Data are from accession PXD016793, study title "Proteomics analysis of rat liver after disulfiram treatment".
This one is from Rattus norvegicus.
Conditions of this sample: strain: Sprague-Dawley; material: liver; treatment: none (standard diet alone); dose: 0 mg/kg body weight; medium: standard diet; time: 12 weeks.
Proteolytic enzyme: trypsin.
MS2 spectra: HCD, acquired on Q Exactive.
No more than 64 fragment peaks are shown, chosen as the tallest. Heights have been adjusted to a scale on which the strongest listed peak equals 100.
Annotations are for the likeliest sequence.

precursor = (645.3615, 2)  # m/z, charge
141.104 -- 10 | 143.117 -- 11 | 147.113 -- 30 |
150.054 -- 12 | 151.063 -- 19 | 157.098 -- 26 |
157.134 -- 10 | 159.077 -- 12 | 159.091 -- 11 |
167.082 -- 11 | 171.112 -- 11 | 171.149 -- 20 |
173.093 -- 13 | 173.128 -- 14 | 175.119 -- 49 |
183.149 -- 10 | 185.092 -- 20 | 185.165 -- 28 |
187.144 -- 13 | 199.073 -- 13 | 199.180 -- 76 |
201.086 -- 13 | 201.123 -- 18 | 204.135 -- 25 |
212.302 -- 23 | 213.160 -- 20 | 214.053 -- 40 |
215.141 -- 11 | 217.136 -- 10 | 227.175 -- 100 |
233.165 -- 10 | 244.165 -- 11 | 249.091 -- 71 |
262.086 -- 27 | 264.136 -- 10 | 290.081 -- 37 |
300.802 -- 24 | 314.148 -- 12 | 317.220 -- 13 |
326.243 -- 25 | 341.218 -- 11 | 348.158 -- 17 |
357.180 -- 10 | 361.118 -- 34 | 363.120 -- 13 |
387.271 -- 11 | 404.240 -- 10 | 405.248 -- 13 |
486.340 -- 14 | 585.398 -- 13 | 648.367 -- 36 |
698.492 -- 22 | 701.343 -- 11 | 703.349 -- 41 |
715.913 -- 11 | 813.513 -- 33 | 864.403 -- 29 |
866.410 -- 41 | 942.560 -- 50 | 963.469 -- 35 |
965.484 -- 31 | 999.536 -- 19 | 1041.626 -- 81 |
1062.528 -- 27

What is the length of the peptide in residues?
The peptide has 11 residues.

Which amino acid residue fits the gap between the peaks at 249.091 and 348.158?
Delta = 99.067; match: valine (V) (residue mass 99.068).

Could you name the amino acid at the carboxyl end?
The residue is arginine (R).

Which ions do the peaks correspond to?
ion	m/z
y1	175.119
y3	387.271
y4	486.340
y6	698.492
y7	813.513
y8	942.560
y9	1041.626
b2	249.091
b3	348.158
b2-64	185.092

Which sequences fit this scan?
TM(ox)VEDLVVLVR [confident]

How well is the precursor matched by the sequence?
The error is +1.8 ppm relative to the theoretical m/z of 645.3603.

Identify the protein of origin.
Complement component C8 beta chain (C8b, P55314), residues 417 to 427.